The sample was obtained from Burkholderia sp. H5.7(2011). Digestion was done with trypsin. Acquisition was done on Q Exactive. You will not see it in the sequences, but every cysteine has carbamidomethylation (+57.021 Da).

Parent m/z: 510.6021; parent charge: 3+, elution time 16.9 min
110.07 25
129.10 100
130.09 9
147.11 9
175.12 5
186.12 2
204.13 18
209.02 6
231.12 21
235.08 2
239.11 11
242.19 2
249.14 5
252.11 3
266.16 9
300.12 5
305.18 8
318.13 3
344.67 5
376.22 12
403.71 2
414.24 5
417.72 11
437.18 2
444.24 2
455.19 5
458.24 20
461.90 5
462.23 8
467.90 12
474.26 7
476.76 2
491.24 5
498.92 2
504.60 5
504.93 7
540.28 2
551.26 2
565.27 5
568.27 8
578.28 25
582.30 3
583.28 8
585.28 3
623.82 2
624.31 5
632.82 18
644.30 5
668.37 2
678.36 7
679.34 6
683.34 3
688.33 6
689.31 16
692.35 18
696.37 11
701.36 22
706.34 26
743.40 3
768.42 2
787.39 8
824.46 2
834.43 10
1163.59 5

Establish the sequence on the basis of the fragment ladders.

The precursor has m/z 510.6021 and charge 3+, which gives a neutral mass of 1528.784 Da.

Series: y; read from: C-terminus; start: water plus a proton (19.018):
y1 147.11: +128.09 = K
y2 204.13: +57.02 = G
y3 305.18: +101.05 = T
y4 376.22: +71.04 = A
y5 491.24: +115.02 = D
y6 578.28: +87.04 = S
y7 706.34: +128.06 = Q
y8 834.43: +128.09 = K
y? 1163.59: +329.16 = residues not identified by this step
Last y -> MH+ (whole peptide): 366.20 = residues not identified by this step

b series, reading in from the N-terminus, initial value a proton (1.007):
b2 266.16: +265.15 = a gap that may be H + K (this step gives no order)
b? 583.28: +317.12 = a gap that may be M + W (this step gives no order)
b? 696.37: +113.09 = L/I
b? 824.46: +128.09 = K

Given the precursor mass, the b ion at 266.16 and the y ion at 1163.59 break bonds that are 101.05 apart: T
Given the precursor mass, the b ion at 583.28 and the y ion at 1163.59 break bonds that are 216.07 apart: a gap that may be D + T, or E + S (this step gives no order)

Partial sequence: [gap 265.15]T[gap 216.07]LKQSDATGK. L is written for L/I.

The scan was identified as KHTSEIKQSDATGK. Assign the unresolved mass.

265.15 = KH (calculated 265.154)
216.07 = SE (calculated 216.075)
Peptide mass: 1528.785 Da (calculated).

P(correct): 99%
Peak annotations:
ion	m/z
y1-18	129.10
y7	706.34
imm. H	110.07
y6	578.28
y13^2	701.36
y2	204.13
y12^2	632.82
b13^2	692.35
y7-17	689.31
y13^3	467.90
y4	376.22
b6	696.37
y8^2	417.72
int(HT)	239.11
y8	834.43
y1	147.11
b2	266.16
y1-17	130.09
y3	305.18
b5	583.28
precursor-17^3	504.93
y9^2	474.26
b6-18	678.36
b6-17	679.34
y7-18	688.33
y7-18^2	344.67
y5	491.24
b5-18	565.27
y12-17^2	624.31
b2-17	249.14
int(HTSE)	455.19
int(TSE-18)	300.12
precursor-18^3	504.60
y11	1163.59
int(TSE)	318.13
b13-18^2	683.34
y11^2	582.30
int(IK)	242.19
y2-18	186.12
a6	668.37
b8^2	476.76
y12-18^2	623.82
b7	824.46